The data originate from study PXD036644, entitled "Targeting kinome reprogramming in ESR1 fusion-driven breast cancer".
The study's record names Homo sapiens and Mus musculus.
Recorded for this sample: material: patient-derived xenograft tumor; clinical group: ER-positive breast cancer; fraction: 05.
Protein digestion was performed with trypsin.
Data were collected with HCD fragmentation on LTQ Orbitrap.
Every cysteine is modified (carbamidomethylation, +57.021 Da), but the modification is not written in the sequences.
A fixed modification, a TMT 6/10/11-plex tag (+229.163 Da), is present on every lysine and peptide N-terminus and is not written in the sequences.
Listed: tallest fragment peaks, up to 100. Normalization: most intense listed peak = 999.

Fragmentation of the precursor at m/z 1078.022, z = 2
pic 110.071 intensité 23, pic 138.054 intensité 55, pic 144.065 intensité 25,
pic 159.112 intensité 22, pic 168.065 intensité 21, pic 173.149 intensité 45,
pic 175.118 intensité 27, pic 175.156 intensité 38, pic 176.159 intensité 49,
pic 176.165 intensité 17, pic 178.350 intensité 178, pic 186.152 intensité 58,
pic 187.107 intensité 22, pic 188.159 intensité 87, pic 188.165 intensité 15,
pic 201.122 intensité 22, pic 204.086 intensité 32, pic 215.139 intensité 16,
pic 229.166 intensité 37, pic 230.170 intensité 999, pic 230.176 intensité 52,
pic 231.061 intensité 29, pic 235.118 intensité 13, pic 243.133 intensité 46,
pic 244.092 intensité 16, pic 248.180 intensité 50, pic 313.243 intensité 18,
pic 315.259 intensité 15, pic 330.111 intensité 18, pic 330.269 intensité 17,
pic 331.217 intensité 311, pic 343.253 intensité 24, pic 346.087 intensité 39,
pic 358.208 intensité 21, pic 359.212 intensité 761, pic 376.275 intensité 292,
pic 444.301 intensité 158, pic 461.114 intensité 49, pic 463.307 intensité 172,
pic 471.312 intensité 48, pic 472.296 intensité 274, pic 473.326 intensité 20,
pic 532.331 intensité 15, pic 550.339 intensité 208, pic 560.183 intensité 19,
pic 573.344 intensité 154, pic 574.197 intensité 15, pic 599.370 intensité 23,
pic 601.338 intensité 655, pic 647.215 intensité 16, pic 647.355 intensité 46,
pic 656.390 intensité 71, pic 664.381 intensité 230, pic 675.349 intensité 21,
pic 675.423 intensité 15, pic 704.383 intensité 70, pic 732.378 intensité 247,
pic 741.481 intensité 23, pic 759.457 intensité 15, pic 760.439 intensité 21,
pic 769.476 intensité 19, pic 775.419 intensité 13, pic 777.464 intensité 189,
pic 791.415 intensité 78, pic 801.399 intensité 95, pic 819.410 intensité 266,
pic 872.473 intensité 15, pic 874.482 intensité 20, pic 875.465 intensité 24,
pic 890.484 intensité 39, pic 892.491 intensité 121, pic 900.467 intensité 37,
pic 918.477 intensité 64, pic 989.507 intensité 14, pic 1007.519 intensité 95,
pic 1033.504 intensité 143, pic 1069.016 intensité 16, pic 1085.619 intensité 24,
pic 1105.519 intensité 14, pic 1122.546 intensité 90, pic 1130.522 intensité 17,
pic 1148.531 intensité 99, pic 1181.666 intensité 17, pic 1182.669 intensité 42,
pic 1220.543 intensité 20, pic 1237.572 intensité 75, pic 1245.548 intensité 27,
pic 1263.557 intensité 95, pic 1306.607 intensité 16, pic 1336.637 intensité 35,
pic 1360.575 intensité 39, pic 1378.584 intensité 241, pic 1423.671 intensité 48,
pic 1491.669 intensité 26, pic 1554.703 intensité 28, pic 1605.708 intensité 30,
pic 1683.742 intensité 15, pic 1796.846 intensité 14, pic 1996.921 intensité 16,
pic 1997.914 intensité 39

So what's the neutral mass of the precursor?
The neutral mass is 2154.029 Da, from (m/z − 1.00728) × 2.

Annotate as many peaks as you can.
int(SV-28) = 159.112, int(SV) = 187.107, int(IE-28) = 215.139, cleaved tag = 230.170, int(DD) = 231.061, int(IE) = 243.133, a1 = 331.217, int(DDD) = 346.087, b1 = 359.212, y1 = 376.275, a2 = 444.301, int(DDDD) = 461.114, y2 = 463.307, b2 = 472.296, y3-18 = 532.331, y3 = 550.339, a3 = 573.344, b3 = 601.338, y4-17 = 647.355, y4 = 664.381, a4 = 704.383, b4 = 732.378, y5-18 = 759.457, y5-17 = 760.439, y5 = 777.464, a5 = 791.415, b5-18 = 801.399, b5 = 819.410, y6-18 = 874.482, y6-17 = 875.465, a6 = 890.484, y6 = 892.491, b6-18 = 900.467, b6 = 918.477, y7-18 = 989.507, y7 = 1007.519, b7 = 1033.504, precursor-18^2 = 1069.016, y8-17 = 1105.519, y8 = 1122.546, b8-18 = 1130.522, b8 = 1148.531, y9-17 = 1220.543, y9 = 1237.572, b9-18 = 1245.548, b9 = 1263.557, y10 = 1336.637, b10-18 = 1360.575, b10 = 1378.584, y11 = 1423.671, b11 = 1491.669, y12 = 1554.703, b12 = 1605.708, y13 = 1683.742, y14 = 1796.846

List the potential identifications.
EIEMSVDDDDINSSK - 0.99

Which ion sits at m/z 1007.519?
At m/z 1007.519 the ion is y7, which denotes the last 7 residues (DDINSSK), charge 1+.

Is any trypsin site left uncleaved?
No site was missed.

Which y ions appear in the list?
y1, y2, y3, y4, y5, y6, y7, y8, y9, y10, y11, y12, y13 and y14.